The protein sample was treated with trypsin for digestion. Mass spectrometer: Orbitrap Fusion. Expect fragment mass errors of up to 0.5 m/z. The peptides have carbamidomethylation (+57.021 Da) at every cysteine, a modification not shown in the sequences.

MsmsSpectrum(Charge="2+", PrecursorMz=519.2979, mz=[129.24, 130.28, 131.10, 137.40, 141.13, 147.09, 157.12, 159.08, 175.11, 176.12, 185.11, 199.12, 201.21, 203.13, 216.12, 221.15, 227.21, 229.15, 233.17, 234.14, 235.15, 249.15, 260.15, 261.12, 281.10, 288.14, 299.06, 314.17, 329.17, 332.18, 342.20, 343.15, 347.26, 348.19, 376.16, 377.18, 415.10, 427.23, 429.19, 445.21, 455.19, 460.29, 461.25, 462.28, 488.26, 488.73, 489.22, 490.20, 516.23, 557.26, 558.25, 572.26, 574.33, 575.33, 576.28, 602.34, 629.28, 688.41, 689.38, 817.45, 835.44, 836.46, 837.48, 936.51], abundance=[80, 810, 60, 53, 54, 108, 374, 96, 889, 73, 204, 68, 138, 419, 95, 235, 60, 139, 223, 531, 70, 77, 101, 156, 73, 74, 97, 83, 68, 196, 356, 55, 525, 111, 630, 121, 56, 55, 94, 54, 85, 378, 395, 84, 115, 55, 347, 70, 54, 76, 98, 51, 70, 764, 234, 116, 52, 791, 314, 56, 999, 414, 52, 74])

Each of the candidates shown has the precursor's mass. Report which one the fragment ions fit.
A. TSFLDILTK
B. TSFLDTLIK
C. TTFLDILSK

C; TTFLDILSK. Totals of matched b and y ions: 2 for A, 3 for B and 10 for C.

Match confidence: very high
Matched peaks: 147.09 y1, 234.14 y2, 347.26 y3, 460.29 y4, 575.33 y5, 288.14 y5 2+, 688.41 y6, 835.44 y7, 936.51 y8, 203.13 b2, 216.12 y2-H2O, 329.17 y3-H2O, 557.26 y5-H2O, 558.25 y5-NH3, 817.45 y7-H2O, 185.11 b2-H2O, 332.18 b3-H2O, 445.21 b4-H2O, 175.11 a2, 576.28 y5 isotope, 689.38 y6 isotope, 836.46 y7 isotope